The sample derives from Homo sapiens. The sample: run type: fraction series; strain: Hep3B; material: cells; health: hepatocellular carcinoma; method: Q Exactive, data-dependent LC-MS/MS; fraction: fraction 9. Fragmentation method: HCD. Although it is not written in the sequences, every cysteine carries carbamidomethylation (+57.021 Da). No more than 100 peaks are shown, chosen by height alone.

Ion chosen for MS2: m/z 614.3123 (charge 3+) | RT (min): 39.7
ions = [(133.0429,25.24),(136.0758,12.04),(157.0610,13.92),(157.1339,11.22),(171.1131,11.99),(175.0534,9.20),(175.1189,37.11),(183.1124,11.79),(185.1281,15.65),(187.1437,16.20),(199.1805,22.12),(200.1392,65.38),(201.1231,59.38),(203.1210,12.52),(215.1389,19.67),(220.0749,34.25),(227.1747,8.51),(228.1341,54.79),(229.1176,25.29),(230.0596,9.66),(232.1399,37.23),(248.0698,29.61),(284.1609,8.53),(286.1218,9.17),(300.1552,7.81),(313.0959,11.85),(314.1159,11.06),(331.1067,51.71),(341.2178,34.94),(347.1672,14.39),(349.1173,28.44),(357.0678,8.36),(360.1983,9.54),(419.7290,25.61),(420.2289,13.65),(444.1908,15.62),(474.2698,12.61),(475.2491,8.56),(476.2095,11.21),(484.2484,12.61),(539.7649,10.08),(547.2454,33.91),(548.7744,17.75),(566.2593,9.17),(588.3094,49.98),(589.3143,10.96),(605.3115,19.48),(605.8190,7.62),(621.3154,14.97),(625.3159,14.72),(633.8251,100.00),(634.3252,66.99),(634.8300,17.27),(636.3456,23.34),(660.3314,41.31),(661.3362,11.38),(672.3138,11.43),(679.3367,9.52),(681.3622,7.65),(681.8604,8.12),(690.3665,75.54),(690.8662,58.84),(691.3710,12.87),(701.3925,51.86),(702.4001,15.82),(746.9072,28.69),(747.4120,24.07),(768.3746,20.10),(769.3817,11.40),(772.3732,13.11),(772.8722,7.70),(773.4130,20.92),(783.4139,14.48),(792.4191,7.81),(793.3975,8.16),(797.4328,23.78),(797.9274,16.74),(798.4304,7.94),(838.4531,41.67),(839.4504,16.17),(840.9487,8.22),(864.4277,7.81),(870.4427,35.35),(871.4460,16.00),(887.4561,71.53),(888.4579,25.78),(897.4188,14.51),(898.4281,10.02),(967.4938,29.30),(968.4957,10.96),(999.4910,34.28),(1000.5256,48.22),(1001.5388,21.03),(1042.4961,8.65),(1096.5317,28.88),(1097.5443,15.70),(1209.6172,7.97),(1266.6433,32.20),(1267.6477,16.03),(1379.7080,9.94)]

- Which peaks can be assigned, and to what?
  175.1189 (y1+ +R), 474.2698 (y4+ +ALD), 588.3094 (y5+ +N), 701.3925 (y6+ +L), 838.4531 (y7+ +H), 419.7290 (y7++), 967.4938 (y8+ +E), 484.2484 (y8++), 1096.5317 (y9+ +E), 548.7744 (y9++), 1209.6172 (y10+ +L), 605.3115 (y10++), 1266.6433 (y11+ +G), 633.8251 (y11++), 690.3665 (y12++ +L), 746.9072 (y13++ +L), 797.4328 (y14++ +T), 840.9487 (y15++ +S), 248.0698 (b2+ +CS), 349.1173 (b3+ +T), 475.2491 (y8-H2O++), 539.7649 (y9-H2O++), 625.3159 (y11-NH3++), 681.3622 (y12-H2O++), 681.8604 (y12-NH3++), 230.0596 (b2-H2O+), 331.1067 (b3-H2O+), 444.1908 (b4-H2O+), 133.0429 (a1+), 220.0749 (a2+), 157.1339 (int AL-CO), 171.1131 (int LG), 185.1281 (int AL), 187.1437 (int TL-CO), 199.1805 (int LL-CO), 200.1392 (int LN-CO), 201.1231 (int LD-CO), 215.1389 (int TL), 227.1747 (int LL), 228.1341 (int LN), 229.1176 (int LD), 300.1552 (int GLE), 420.2289 (y7++ M+1), 589.3143 (y5+ M+1), 605.8190 (y10++ M+1), 634.3252 (y11++ M+1), 634.8300 (y11++ M+2), 690.8662 (y12++ M+1), 691.3710 (y12++ M+2), 702.4001 (y6+ M+1), 747.4120 (y13++ M+1), 797.9274 (y14++ M+1), 798.4304 (y14++ M+2), 839.4504 (y7+ M+1), 968.4957 (y8+ M+1), 1097.5443 (y9+ M+1), 1267.6477 (y11+ M+1)

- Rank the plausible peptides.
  {"CSTLLGLEEHLNALDR": "99%"}

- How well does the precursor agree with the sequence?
  The error is +0.1 ppm, given a calculated m/z of 614.3122.

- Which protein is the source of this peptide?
  Triokinase/FMN cyclase (TKFC, Q3LXA3), residues 382 to 397.